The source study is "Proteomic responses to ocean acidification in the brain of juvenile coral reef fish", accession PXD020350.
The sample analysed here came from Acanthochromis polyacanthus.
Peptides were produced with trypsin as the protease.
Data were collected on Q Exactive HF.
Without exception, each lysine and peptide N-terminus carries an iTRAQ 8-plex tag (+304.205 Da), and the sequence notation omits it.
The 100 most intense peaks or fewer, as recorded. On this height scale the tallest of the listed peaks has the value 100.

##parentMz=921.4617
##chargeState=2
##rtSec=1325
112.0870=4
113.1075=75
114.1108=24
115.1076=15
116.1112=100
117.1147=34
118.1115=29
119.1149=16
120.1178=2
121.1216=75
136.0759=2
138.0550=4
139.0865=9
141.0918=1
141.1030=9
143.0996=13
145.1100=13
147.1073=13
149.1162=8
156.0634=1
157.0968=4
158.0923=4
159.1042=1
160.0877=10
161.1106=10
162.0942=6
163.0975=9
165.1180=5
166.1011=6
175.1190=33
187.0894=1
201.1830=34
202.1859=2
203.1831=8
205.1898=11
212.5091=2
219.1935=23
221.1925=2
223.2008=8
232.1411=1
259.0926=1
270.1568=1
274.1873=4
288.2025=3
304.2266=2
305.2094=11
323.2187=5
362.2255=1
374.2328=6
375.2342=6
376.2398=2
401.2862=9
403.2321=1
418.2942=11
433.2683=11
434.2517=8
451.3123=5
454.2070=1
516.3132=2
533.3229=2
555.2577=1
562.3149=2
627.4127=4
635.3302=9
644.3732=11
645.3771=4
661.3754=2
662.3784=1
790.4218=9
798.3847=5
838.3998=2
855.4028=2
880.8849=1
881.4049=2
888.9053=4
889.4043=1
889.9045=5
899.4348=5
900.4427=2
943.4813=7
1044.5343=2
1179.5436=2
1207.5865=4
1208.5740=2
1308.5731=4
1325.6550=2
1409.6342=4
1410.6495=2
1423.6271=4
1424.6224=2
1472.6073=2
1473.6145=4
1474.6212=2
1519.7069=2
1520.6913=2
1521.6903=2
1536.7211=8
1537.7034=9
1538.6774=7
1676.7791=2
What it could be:
- QSDYTPSDQDLLR (secure)
PTMs: only the fixed ones | Share of listed intensity explained: 61% | Backbone bonds with an ion: 9 of 12 | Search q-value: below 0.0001 | Species: Acanthochromis polyacanthus
Fragment matches:
- immonium R-NH3, 112.0870
- reporter, 113.1075
- reporter, 114.1108
- reporter, 115.1076
- reporter, 116.1112
- reporter, 117.1147
- reporter, 118.1115
- reporter, 119.1149
- reporter, 120.1178
- reporter, 121.1216
- immonium Y, 136.0759
- y(1)-NH3, 158.0923
- y(1), 175.1190
- y(2), 288.2025
- cleaved tag, 305.2094
- y(3), 401.2862
- b(1), 433.2683
- y(4), 516.3132
- b(3), 635.3302
- y(5), 644.3732
- y(5) isotope, 645.3771
- b(4), 798.3847
- b(5), 899.4348
- b(5) isotope, 900.4427
- y(8), 943.4813
- y(9), 1044.5343
- y(10), 1207.5865
- b(9)-H2O, 1308.5731
- y(12), 1409.6342
- y(12) isotope, 1410.6495
- b(10)-H2O, 1423.6271
- b(10)-H2O isotope, 1424.6224
- b(11)-H2O, 1536.7211
- b(11)-NH3, 1537.7034